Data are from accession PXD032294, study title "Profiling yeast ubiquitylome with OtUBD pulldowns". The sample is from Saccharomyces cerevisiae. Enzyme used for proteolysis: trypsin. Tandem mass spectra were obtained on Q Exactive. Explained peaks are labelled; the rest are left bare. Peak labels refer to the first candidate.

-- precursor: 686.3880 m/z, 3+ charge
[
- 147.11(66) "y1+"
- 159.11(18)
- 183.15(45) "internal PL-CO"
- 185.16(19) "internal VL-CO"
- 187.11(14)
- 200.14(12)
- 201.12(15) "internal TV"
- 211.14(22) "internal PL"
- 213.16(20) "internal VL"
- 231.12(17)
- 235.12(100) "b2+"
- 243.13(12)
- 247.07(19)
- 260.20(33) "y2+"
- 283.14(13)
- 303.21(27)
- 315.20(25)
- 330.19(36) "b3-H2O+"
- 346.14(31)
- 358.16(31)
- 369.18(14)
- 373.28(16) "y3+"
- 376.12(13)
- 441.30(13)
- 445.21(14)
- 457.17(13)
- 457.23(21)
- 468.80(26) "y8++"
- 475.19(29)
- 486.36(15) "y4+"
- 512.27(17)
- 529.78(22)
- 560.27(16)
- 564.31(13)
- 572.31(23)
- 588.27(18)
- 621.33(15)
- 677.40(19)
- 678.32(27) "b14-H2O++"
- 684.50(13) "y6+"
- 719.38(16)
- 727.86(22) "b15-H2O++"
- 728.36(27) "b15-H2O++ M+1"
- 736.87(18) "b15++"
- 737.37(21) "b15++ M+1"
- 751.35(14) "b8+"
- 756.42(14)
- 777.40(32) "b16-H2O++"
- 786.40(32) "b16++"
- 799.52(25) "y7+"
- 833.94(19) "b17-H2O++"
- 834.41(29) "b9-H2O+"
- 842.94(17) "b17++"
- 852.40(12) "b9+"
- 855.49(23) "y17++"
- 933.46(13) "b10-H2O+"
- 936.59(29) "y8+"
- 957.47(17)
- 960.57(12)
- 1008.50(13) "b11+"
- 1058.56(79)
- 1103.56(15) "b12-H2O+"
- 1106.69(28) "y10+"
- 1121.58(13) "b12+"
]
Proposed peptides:
- HPLTGGGMTVGLHDVVLLIK - 0.99
Calculated monoisotopic mass: 2056.1503 Da
Error: -4.0 ppm
Intensity explained: 58%
Cleavages seen: 14 of 19
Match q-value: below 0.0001
Protein's organism: Saccharomyces cerevisiae
Measured neutral mass: 2056.142 Da